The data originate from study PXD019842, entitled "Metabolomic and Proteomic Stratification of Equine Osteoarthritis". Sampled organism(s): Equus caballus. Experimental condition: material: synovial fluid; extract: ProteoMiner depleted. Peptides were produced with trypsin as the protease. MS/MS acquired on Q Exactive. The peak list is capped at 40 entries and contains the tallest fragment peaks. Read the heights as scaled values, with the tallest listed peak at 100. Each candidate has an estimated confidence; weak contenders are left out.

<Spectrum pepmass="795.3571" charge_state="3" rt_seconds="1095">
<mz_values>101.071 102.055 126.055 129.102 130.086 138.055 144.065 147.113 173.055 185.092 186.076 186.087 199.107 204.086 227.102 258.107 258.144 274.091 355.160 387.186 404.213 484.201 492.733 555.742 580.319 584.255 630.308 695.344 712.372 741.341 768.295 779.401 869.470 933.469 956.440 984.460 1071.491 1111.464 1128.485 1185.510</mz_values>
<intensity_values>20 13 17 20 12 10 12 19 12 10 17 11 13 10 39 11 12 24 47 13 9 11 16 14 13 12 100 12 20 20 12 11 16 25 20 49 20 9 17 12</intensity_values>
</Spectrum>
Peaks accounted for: y5 at 630.308; y8 at 984.460; internal PEQ at 355.160; internal PE at 227.102; a1 at 101.071; y6-NH3 at 741.341; y1-H2O at 129.102; b8 at 956.440; y9 at 1071.491; b6 at 712.372; y1 at 147.113; b10 at 1128.485; y8^2+ at 492.733; b10-H2O^2+ at 555.742; internal PE-CO at 199.107; b5-NH3 at 580.319; y3-NH3 at 387.186; imm. E at 102.055; b11 at 1185.510; y1-NH3 at 130.086; b6-NH3 at 695.344; y2-H2O at 258.144; b11-H2O^2+ at 584.255; internal DG at 173.055; internal EQPE at 484.201; internal GQ at 186.087; internal EQ at 258.107; internal SP at 185.092; b10-NH3 at 1111.464; y3 at 404.213
Candidate peptides:
#1 QLRAQDEDGDGQSPEQPEQEK - very likely, 90%
Modified residues: none | Bond coverage: 9 of 20 | Protein: Lymphocyte specific protein 1 (LSP1, A0A9L0SA76) | Position in protein: 240-260 | Species: Equus caballus | Observed mass: 2383.049 Da